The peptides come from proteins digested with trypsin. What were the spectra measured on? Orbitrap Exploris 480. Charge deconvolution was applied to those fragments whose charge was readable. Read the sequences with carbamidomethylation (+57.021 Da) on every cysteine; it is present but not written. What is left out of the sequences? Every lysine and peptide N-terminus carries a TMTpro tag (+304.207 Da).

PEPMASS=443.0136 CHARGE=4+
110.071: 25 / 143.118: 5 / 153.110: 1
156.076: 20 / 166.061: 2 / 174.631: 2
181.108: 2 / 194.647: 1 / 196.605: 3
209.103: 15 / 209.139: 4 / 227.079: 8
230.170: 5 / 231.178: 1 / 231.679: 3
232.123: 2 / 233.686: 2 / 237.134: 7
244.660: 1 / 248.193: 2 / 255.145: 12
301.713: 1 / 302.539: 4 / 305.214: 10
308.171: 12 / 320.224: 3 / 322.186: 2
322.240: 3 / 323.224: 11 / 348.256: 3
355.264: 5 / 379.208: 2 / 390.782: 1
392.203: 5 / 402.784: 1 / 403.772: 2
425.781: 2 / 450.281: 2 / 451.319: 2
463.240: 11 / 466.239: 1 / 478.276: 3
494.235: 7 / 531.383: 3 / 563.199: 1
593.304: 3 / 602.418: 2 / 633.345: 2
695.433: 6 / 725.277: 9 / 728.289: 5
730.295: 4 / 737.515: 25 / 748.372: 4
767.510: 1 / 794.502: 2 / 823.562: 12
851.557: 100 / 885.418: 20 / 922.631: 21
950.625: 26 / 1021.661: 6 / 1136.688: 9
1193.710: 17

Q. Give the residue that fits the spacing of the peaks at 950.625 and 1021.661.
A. The residue mass of alanine (A) is 71.037, which matches the gap of 71.036.

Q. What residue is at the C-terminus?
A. Histidine, symbol H.

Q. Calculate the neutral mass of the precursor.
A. First m/z − 1.00728, then × 4: 1768.025 Da.

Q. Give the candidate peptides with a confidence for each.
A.
1) KNVADGIAHVH [99%]

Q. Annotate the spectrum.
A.
  110.071 H immonium
  156.076 y1
  181.108 int AH-CO
  196.605 y3²⁺
  209.103 int AH
  232.123 y4²⁺
  237.134 y2-H2O
  255.145 y2
  305.214 intact tag
  308.171 int AHV
  322.186 int IAH
  379.208 int GIAH
  392.203 y3
  463.240 y4
  633.345 y6
  737.515 b1
  748.372 y7
  823.562 a2
  851.557 b2
  922.631 a3
  950.625 b3
  1021.661 b4
  1136.688 b5
  1193.710 b6

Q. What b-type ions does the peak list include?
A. b1, b2, b3, b4, b5 and b6.

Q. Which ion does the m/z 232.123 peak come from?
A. Assignment for m/z 232.123: y4²⁺, i.e. the last 4 residues (AHVH), charge 2+.